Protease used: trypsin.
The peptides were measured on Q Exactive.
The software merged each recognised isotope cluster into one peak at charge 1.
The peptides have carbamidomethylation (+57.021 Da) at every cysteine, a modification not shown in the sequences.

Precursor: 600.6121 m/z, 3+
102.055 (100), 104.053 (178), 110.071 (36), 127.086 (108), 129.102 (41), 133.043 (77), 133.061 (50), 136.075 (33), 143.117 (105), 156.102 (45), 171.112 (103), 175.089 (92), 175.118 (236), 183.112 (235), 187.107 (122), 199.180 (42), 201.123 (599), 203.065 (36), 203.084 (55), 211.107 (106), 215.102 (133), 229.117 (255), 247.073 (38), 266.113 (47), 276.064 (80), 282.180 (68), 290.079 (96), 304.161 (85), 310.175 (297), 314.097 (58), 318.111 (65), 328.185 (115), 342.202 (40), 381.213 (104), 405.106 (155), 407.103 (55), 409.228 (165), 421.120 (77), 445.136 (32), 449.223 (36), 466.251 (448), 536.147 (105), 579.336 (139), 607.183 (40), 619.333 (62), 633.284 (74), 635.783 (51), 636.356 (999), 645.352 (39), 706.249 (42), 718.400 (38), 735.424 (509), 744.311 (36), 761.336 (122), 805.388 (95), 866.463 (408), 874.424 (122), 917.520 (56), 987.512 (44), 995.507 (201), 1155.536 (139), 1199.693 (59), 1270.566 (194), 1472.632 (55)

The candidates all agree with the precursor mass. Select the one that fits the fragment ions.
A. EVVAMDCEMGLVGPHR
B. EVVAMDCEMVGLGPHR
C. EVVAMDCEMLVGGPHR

It's B: EVVAMDCEMVGLGPHR.

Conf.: 99%
Ions assigned: 175.12 is y1, 409.23 is y3, 466.25 is y4, 579.34 is y5, 636.36 is y6, 735.42 is y7, 866.46 is y8, 995.51 is y9, 1155.54 is y10, 1270.57 is y11, 635.78 is y11(2+), 1472.63 is y13, 229.12 is b2, 328.19 is b3, 449.22 is y4-17, 619.33 is y6-17, 718.40 is y7-17, 211.11 is b2-18, 310.18 is b3-18, 381.21 is b4-18, 102.06 is a1, 201.12 is a2, 143.12 is internal VA-28, 171.11 is internal VA, 175.09 is internal AM-28, 203.08 is internal AM, 247.07 is internal MD, 276.06 is internal DC, 290.08 is internal CE, 318.11 is internal AMD, 405.11 is internal DCE, 407.10 is internal MDC, 421.12 is internal CEM, 536.15 is internal MDCE, 104.05 is imm(M), 110.07 is imm(H), 133.04 is imm(C(cam))